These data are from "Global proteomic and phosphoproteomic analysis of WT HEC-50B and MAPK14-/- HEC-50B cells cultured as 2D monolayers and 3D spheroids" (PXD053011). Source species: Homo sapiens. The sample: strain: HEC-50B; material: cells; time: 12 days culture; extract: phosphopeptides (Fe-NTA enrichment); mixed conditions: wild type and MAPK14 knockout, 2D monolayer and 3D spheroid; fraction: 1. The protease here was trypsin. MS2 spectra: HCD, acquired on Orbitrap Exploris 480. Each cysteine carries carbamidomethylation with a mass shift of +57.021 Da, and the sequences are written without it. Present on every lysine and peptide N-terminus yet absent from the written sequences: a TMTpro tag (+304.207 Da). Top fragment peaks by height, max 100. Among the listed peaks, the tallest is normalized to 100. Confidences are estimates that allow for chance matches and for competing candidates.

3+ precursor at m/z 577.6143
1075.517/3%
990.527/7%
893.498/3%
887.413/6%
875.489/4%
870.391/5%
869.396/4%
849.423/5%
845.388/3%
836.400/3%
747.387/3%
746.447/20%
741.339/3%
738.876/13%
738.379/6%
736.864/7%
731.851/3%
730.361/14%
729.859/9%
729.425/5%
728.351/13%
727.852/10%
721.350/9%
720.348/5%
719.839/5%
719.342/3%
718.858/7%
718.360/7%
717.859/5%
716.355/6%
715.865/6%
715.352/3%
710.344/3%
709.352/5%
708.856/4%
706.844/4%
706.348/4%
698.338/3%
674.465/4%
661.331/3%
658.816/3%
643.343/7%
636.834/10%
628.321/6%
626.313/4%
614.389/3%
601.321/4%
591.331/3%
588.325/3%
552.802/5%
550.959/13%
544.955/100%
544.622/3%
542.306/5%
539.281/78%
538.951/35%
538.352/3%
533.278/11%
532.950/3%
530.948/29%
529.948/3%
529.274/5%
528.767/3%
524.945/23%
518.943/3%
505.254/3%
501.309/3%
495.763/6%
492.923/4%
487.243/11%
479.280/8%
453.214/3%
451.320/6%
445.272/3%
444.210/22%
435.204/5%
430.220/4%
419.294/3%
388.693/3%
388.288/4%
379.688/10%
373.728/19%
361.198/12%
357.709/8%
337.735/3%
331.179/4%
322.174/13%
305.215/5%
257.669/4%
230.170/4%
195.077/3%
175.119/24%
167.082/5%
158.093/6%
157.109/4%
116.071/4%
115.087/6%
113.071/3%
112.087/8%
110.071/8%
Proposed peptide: RGLDEDRGS(ph)WR 99%
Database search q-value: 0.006 | Source protein: Eukaryotic translation initiation factor 3 subunit A (EIF3A, Q14152) | Protein's organism: Homo sapiens | Neutral mass: 1729.821 Da
Annotation:
mz,ion
544.955,precursor-H3PO4 3+
175.119,y1
444.210,y7-H3PO4 2+
746.447,b4
373.728,b4 2+
322.174,y5-H3PO4 2+
361.198,y2
487.243,y4-H3PO4
636.834,b9-H3PO4 2+
379.688,y6-H3PO4 2+
112.087,Imm-R-NH3
643.343,y5-H3PO4
495.763,b6 2+
887.413,y7-H3PO4
158.093,y1-NH3
729.425,b4-NH3
305.215,intact tag
875.489,b5
157.109,y1-H2O
430.220,y3-H3PO4
614.389,b3-NH3
501.309,b2-NH3